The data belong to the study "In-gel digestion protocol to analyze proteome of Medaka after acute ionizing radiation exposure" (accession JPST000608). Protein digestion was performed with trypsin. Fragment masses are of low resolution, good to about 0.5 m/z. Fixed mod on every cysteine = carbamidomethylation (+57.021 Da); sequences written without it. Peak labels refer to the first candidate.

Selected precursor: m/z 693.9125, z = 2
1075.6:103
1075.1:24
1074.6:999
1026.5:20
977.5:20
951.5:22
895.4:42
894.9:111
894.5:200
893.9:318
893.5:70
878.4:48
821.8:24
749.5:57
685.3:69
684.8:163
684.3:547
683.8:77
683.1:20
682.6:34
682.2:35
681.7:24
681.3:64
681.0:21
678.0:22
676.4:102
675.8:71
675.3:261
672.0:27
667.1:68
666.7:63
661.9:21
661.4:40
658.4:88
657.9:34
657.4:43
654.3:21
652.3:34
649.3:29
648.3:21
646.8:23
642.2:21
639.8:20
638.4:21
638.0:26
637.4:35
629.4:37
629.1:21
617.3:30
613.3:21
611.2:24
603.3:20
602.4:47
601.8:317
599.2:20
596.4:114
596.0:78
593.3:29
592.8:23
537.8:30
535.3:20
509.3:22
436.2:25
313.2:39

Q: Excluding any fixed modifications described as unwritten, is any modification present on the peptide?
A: No, none.

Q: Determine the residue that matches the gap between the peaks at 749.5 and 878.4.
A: Spacing 128.9 -> glutamate (E), residue mass 129.0.

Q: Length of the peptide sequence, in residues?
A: Number of residues: 13.

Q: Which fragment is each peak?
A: 313.2: b3+, 436.2: y4+, 509.3: b5+, 535.3: y5+, 601.8: y11++, 648.3: y6+, 684.8: p-H2O++, 749.5: y7+, 878.4: y8+, 951.5: b9+, 977.5: y9+, 1074.6: y10+

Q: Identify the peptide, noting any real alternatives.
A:
- IAKPVETLVTTSK, near certain, 99%

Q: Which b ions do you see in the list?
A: b3, b5 and b9.

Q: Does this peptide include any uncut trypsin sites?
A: No, none.

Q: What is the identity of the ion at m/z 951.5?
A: m/z: 951.5 | Ion: b9+ | Description: the first 9 residues (IAKPVETLV), charge 1+